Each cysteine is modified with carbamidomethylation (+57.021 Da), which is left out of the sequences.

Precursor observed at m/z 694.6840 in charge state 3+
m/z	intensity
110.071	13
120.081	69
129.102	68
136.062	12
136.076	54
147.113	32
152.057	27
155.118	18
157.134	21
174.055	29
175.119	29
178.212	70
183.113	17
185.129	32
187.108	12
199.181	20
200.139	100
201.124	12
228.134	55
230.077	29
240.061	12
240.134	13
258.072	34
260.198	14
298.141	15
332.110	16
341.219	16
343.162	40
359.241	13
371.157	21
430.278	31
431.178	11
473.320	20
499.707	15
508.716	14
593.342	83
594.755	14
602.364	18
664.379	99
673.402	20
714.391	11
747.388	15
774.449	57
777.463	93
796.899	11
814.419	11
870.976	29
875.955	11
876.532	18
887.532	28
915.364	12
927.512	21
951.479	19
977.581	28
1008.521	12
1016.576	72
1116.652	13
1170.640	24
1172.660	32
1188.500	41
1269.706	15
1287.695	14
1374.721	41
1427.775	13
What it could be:
* TN[Deamidated]DVAGDGTTTATVLAYAIAR, 0.99
PTMs: deamidation on N2 | Formula: C88H144N24O34 | Calculated mass: 2081.0277 Da | Precursor error: +1.2 ppm | Order not fixed by the main ion series: T1-D3, A5-A12, I19-A20
Identified fragments: 136.076 is Y immonium | 175.119 is y1 | 228.134 is internal VAG | 230.077 is internal GDG | 332.110 is b3 | 343.162 is internal DVAG | 359.241 is y3 | 430.278 is y4 | 431.178 is b4 | 593.342 is y5 | 664.379 is y6 | 777.463 is y7 | 876.532 is y8 | 915.364 is b10-H2O | 977.581 is y9 | 1188.500 is b13-H2O

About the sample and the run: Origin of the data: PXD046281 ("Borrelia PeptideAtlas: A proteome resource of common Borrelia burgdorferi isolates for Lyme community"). The biological source of the sample is Borreliella burgdorferi. Sample conditions: run type: fraction series; strain: B31-5A4; extract: total proteome, high pH reversed-phase fractionation; fraction: fraction 2.